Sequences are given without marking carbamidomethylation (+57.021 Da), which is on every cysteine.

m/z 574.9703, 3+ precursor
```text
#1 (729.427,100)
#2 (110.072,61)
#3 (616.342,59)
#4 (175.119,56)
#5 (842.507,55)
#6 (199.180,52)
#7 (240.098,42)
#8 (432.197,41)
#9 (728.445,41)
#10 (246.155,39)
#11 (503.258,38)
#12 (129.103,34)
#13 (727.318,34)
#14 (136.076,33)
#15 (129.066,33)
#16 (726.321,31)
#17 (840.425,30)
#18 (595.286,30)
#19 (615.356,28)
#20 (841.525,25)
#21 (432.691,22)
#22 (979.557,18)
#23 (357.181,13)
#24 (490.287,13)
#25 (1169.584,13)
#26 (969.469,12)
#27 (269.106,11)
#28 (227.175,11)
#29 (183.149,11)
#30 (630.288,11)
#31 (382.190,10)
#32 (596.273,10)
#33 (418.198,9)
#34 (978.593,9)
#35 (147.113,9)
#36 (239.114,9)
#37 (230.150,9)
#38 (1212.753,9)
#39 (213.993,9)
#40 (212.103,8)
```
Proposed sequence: QQINEMHLLIQQ(+0.98)AR (0.55); or QQINEMHLLIQ(+0.98)QAR (0.45)
Too few site-determining ions to place the modification firmly.
Protein: Exosome complex component 10 (EXOSC10, Q01780) | Protein positions: 564-577 | Taxon: Homo sapiens | Observed mass: 1721.889 Da
Explained peaks, taking the likeliest candidate: 110.072 immonium H | 175.119 y1 | 199.180 internal LL-CO | 227.175 internal LL | 239.114 b2-H2O | 240.098 b2-NH3 | 246.155 y2 | 269.106 internal MH | 382.190 internal MHL | 432.197 b7-H2O^2 | 432.691 b7-NH3^2 | 490.287 y8^2 | 503.258 y4 | 595.286 b5-H2O | 596.273 b5-NH3 | 616.342 y5 | 726.321 b6-H2O | 729.427 y6 | 842.507 y7 | 979.557 y8

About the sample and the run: The specimen is from Homo sapiens. The enzyme used for digestion was trypsin. Fragmentation by HCD.